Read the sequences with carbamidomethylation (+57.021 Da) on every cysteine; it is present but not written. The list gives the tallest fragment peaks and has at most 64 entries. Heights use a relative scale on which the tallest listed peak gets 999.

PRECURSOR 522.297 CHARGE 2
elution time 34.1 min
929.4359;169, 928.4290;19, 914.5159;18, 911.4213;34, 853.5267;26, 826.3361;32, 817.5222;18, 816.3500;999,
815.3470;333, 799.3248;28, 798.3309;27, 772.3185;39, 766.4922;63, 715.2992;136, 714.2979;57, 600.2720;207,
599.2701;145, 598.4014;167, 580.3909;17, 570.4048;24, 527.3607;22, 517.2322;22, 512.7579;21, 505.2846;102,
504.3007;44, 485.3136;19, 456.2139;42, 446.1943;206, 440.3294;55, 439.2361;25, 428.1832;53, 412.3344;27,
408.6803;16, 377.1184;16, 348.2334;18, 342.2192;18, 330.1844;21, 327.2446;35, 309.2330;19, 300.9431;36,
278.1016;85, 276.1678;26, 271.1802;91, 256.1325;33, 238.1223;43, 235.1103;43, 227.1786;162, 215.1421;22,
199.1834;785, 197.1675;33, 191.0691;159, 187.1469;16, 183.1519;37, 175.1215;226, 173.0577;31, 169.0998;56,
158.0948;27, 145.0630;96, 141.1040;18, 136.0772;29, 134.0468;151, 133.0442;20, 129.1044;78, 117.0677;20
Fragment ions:
134.05,y(1) +D
191.07,y(2) +G
278.10,y(3) +S
446.19,y(5) +PA
517.23,y(6) +A
327.24,b(3) +KVV
440.33,b(4) +I
527.36,b(5) +S
598.40,b(6) +A
348.23,b(7)^2+ +P
766.49,b(8) +A
853.53,b(9) +S
173.06,y(2)-H2O
428.18,y(5)-H2O
309.23,b(3)-H2O
580.39,b(6)-H2O
412.33,a(4)
570.40,a(6)
Top hit: KVVISAPASGD (secure, 99%)
Calculated mass: 1042.5659 Da | Explained intensity: 21% | Cleavages seen: 8 of 10 | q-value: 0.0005 | Precursor neutral mass: 1042.579 Da | Residues the ladder does not order: K1-V3

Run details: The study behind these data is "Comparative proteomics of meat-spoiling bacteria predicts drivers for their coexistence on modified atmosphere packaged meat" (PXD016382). Sample conditions: material: bacterial cells; medium: meat simulation medium; time: exponential growth phase. For digestion, trypsin was used. Instrument: Q Exactive HF-X, HCD.